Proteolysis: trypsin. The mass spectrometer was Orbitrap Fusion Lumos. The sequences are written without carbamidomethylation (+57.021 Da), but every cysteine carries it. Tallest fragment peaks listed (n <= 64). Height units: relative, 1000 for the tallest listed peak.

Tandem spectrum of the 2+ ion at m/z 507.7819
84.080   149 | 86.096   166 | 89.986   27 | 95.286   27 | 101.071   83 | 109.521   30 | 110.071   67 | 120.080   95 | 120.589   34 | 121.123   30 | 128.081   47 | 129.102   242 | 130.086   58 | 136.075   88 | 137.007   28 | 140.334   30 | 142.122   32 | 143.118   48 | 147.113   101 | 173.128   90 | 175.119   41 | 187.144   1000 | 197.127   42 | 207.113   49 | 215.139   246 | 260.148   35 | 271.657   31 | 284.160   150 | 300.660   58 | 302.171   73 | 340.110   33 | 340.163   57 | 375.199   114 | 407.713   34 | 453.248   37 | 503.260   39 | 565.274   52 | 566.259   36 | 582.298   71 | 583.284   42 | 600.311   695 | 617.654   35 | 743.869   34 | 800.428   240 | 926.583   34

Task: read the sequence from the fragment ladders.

The precursor, m/z 507.7819 with charge state 2+, has neutral mass 1013.549 Da.

y-ion ladder, read starting at the C-terminus, from H2O plus a proton (19.018):
y1 147.113: +128.095 = K
y3 375.199: +228.086 = a gap that could be M + P, or N + N
y4 503.260: +128.061 = Q
y5 600.311: +97.051 = P
y7 800.428: +200.117 = a gap that could be L/I + S, or T + V
Mass difference, last y ion to MH+: 214.13 = a gap that could be L/I + T

From the N-terminus, the b series, with one proton (1.007) as its origin:
b2 215.139: +214.132 = a gap that could be L/I + T
b3 302.171: +87.032 = S

The complement of y 600.311 lies 113.08 from b 302.171: L/I

These steps get as far as [gap 214.132]SLPQ[gap 228.086]K, leaving the gaps open. Any L could be I.

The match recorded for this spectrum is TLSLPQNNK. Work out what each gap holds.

TL accounts for the 214.132 gap (calc. 214.132).
NN accounts for the 228.086 gap (calc. 228.086).
Its calculated mass is 1013.551 Da, and the precursor gives 1013.549.

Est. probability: 99%
Peak identities:
147.113: y1 +K
375.199: y3 +NN
503.260: y4 +Q
600.311: y5 +P
300.660: y5(2+)
800.428: y7 +SL
215.139: b2 +TL
302.171: b3 +S
129.102: y1-18
130.086: y1-17
583.284: y5-17
197.127: b2-18
284.160: b3-18
187.144: a2
340.163: PQN internal
453.248: LPQN internal
84.080: immonium K-17
86.096: immonium L/I
101.071: immonium Q